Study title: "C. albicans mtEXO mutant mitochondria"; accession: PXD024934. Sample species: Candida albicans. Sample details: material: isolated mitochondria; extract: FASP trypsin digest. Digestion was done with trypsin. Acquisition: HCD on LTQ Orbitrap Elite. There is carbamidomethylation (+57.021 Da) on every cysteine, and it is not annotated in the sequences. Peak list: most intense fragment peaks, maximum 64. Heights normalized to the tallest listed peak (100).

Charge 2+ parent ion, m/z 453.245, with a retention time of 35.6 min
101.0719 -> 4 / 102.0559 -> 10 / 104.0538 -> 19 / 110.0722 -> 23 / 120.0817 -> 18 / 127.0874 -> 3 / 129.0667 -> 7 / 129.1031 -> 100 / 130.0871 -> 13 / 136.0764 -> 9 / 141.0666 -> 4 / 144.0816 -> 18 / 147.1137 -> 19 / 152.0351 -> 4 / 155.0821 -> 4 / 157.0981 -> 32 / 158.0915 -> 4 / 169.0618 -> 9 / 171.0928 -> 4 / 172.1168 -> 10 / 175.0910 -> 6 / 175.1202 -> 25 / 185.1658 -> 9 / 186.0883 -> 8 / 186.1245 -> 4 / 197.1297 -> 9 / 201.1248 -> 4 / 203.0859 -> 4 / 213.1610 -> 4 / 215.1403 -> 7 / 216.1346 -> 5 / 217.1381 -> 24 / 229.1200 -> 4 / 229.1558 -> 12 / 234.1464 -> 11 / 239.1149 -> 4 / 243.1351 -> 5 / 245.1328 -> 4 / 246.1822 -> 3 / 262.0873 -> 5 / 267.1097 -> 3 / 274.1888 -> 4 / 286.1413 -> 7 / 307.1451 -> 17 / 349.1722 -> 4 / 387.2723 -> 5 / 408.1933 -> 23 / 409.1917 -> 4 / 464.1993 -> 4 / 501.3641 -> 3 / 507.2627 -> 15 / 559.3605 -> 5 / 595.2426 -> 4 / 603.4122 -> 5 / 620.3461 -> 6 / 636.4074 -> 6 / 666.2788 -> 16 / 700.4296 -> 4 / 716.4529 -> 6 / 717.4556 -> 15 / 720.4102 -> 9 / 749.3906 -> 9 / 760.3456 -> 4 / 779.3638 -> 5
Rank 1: GVEIVTCK (0.99)
Theoretical neutral mass: 904.4688 Da; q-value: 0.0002; Protein: Mitochondrial import inner membrane translocase subunit TIM44 (TIM44, Q5A7M2); Organism: Candida albicans; Order not shown by the fragments: G1-V2
Explained peaks: 102.0559 [imm E], 129.1031 [a2], 130.0871 [y1-NH3], 147.1137 [y1], 157.0981 [b2], 245.1328 [y4-H2O++], 286.1413 [b3], 307.1451 [y2], 408.1933 [y3], 507.2627 [y4], 620.3461 [y5], 749.3906 [y6]